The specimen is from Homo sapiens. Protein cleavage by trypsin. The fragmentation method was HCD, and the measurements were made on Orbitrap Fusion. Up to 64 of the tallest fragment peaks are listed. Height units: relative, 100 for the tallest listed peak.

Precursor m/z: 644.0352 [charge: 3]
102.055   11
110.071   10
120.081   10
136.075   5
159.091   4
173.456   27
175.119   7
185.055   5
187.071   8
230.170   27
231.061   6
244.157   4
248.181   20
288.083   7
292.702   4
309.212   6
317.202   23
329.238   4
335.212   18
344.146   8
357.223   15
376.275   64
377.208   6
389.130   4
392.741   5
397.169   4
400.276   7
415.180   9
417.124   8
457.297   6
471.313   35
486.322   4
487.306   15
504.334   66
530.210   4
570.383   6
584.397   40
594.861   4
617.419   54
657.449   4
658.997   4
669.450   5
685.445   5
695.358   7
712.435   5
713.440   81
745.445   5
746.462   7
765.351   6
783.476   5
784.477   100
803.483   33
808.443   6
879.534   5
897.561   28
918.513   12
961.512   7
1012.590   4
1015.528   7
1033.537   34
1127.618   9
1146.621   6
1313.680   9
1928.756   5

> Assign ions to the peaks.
{"y1": 376.275, "y2": 504.334, "y3": 617.419, "y3^2": 309.212, "y4": 746.462, "y5": 803.483, "y6": 918.513, "y7": 1033.537, "y8": 1146.621, "b1": 329.238, "b2": 400.276, "b3": 471.313, "b4": 584.397, "b5": 713.440, "b6": 784.477, "b7": 897.561, "b8": 1012.590, "b9": 1127.618, "b11": 1313.680, "y2-18": 486.322, "y2-17": 487.306, "y2-17^2": 244.157, "y7-18": 1015.528, "a5": 685.445, "int GE": 187.071, "int N(deam)D": 231.061, "int N(deam)DG": 288.083, "int LN(deam)D": 344.146, "int ALN(deam)D": 415.180, "int N(deam)DGE": 417.124, "Imm-E": 102.055, "whole tag": 230.170}

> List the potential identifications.
(tmt)-VAAIEALN(deam)DGELQK(tmt)
Conf.: confident

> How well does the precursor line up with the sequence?
From the calculated m/z, 644.0348, an error of +0.7 ppm follows.